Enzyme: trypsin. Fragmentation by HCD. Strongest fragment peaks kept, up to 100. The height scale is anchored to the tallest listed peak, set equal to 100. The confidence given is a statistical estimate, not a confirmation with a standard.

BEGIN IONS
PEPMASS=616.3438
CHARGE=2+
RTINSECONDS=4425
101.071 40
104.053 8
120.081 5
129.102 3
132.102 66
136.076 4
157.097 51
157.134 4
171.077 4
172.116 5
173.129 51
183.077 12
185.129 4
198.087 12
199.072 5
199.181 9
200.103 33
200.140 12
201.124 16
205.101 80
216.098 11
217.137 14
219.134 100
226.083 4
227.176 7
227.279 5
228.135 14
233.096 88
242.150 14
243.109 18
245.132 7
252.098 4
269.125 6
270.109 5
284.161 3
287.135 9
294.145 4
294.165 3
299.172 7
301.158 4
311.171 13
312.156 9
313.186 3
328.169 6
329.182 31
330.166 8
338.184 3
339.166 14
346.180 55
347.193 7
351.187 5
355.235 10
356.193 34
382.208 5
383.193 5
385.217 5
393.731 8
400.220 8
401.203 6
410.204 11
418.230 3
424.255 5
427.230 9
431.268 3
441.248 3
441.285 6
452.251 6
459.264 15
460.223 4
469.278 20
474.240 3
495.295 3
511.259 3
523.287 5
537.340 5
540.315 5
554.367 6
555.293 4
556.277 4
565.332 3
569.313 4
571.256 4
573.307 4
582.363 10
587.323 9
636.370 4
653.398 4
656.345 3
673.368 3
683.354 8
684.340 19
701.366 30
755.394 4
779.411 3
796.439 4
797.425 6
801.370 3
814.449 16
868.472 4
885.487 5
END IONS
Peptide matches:
1) TMLLQNIAQSI [99%]
Modified residues: none; Theoretical neutral mass: 1230.6642 Da; Share of listed intensity explained: 72%; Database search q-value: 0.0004; Measured neutral mass: 1230.673 Da; Peptide ends: one end was not made by the enzyme; Residues whose order the peaks leave open: T1-M2
Fragment annotation: 101.07 Q immonium | 104.05 M immonium | 132.10 y1 | 157.13 int IA-28 | 185.13 int IA | 198.09 int QS-18 | 199.18 int LL-28 | 200.10 int AQ | 200.14 int NI-28 | 201.12 y2-18 | 205.10 a2 | 216.10 int QS | 217.14 int ML-28 | 219.13 y2 | 227.18 int LL | 228.14 int NI | 233.10 b2 | 242.15 int LQ | 243.11 int QN | 245.13 int ML | 269.13 int AQS-18 | 287.14 int AQS | 299.17 int NIA | 313.19 int IAQ | 328.17 b3-18 | 329.18 y3-18 | 330.17 y3-17 | 346.18 b3 | 347.19 y3 | 355.24 int LLQ | 356.19 int LQN | 400.22 y4-18 | 401.20 y4-17 | 418.23 y4 | 427.23 int QNIA | 431.27 a4 | 459.26 b4 | 469.28 int LLQN | 569.31 b5-18 | 587.32 b5 | 673.37 a6 | 683.35 b6-18 | 684.34 b6-17 | 701.37 b6 | 796.44 b7-18 | 797.43 b7-17 | 814.45 b7 | 885.49 b8